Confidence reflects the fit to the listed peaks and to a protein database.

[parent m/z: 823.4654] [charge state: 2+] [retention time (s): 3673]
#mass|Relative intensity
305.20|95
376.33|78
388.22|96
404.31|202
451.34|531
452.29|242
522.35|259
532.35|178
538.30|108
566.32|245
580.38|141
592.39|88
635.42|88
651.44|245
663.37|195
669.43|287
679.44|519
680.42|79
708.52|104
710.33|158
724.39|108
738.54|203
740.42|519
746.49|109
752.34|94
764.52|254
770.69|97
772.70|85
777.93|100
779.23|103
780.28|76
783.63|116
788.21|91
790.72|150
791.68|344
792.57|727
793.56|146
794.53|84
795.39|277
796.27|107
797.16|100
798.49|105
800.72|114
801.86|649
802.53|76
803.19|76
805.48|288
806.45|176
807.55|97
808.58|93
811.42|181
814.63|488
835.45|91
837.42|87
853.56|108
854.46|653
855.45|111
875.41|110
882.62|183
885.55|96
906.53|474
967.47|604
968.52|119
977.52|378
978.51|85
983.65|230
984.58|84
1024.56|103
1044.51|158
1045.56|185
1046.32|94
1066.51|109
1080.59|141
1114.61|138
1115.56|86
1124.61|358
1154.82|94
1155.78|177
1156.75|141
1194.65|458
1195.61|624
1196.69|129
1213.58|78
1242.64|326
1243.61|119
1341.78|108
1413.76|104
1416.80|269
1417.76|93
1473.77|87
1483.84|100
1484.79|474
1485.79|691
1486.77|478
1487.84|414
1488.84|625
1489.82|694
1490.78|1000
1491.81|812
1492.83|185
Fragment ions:
ion	m/z
y1	451.34
b1	452.29
a2	538.30
b2	566.32
y2	580.38
a3	651.44
b3	679.44
b3 isotope	680.42
y3	740.42
a4	764.52
b4	792.57
b4 isotope	793.56
parent-H2O^2	814.63
y4-NH3	837.42
y4	854.46
y4 isotope	855.45
b5	906.53
y5	967.47
y5 isotope	968.52
b6	1066.51
y6	1080.59
y7	1194.65
b7	1195.61
b7 isotope	1196.69
Peptide call: (+304.21)-FNIINC(+57.02)EK(+304.21) (confidence 99%)
Modified residues: a TMTpro tag on the N-terminus, carbamidomethylation on C6 and a TMTpro tag on K8; Chemical formula: C61[13C]14H122N14[15N]4O20S; Monoisotopic mass: 1644.9155 Da; Precursor error: +0.5 ppm; Intensity explained: 33%; Measured neutral mass: 1644.916 Da

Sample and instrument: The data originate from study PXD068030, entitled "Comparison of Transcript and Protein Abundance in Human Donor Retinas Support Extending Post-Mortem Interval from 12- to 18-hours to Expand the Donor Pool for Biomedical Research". Sampled organism(s): Homo sapiens. Experimental condition: material: retina (macular punch inferior to fovea); mixed in multiplex: post-mortem interval 12 h and 18 h, 7 donors; fraction: high pH fraction 33% acetonitrile. Digestion of the proteins employed trypsin. Instrument and fragmentation method: Orbitrap Eclipse, CID. Expect fragment mass errors of up to 0.5 m/z.